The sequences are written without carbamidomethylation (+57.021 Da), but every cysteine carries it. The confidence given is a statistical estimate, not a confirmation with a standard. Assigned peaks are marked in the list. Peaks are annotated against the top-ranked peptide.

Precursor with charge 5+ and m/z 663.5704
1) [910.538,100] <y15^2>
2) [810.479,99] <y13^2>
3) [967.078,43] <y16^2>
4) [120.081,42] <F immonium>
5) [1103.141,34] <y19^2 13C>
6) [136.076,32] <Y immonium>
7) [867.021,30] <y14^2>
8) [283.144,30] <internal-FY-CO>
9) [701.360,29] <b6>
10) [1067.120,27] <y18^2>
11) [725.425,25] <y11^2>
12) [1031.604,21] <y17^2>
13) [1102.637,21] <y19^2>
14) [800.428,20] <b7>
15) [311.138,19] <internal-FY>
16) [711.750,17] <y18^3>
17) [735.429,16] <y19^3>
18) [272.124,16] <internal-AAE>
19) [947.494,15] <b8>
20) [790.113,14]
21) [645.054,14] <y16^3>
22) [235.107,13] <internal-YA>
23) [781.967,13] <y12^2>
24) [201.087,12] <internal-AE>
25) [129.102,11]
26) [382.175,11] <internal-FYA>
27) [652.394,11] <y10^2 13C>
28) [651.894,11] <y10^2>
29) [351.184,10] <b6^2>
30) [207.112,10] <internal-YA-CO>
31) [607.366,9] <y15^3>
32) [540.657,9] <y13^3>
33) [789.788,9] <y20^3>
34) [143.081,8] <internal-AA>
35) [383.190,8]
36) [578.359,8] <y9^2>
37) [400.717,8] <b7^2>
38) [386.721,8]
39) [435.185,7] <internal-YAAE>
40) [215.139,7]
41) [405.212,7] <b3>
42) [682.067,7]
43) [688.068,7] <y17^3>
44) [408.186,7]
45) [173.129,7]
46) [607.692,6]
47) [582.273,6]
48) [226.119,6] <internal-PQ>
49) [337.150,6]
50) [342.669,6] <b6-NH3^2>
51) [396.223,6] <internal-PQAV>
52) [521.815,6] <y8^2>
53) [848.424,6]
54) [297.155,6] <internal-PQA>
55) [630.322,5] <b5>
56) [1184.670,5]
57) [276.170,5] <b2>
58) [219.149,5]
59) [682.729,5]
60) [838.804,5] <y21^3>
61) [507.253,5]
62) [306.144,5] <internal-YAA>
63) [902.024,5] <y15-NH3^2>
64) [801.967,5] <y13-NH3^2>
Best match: FKEPQAVFYAAEISIGLFFLHKRGIIYR - high
Mods: none
Matched intensity: 88%
Cleavages seen: 18 of 27
Source protein: Protein kinase C alpha type (PRKCA, P17252)
Protein positions: 435-462
Neutral mass: 3312.816 Da
Residues the ladder does not order: F1-K2, P4-Q5, H21-R28

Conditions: organism=Homo sapiens. The digestion used trypsin. Fragmentation: HCD.